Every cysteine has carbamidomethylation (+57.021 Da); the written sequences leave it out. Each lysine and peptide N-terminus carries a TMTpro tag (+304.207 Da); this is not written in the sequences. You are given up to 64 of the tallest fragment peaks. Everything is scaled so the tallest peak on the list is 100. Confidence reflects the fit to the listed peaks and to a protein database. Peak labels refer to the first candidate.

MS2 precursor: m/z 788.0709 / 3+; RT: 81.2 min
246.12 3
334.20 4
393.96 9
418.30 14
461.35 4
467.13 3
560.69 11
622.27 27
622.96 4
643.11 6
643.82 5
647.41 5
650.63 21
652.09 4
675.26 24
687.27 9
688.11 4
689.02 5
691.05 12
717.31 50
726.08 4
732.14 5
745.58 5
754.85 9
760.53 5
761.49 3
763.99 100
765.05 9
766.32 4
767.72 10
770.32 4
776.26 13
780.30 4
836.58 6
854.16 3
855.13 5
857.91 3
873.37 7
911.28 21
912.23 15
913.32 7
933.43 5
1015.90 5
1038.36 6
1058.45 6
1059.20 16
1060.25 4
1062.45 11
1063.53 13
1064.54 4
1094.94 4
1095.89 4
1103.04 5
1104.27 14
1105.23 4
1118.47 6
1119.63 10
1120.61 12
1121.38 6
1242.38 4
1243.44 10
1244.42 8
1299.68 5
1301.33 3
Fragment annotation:
mz,ion
246.12,y2 +AR
691.05,y6
854.16,y7 +Y
911.28,y8 +G
1242.38,y11 +PSF
622.27,y11^2
650.63,y12^2 +G
873.37,y16^2
418.30,b1 +L
687.27,b4 +PTA
933.43,b6 +VF
1062.45,b7 +E
1119.63,b8 +G
754.85,b12^2
717.31,b11-H2O^2
688.11,b4 M+1
912.23,y8 M+1
Assignment: LPTAVFEGPSFGYTEQSAR as its M+1 isotope
Estimated confidence: leaning

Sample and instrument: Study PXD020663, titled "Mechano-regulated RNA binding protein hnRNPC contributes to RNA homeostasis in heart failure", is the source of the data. Sample origin: Homo sapiens. Enzymatic digestion was performed using trypsin. Run on Orbitrap Fusion Lumos, fragmented with CID. The fragment scans are low resolution (about ±0.5 m/z).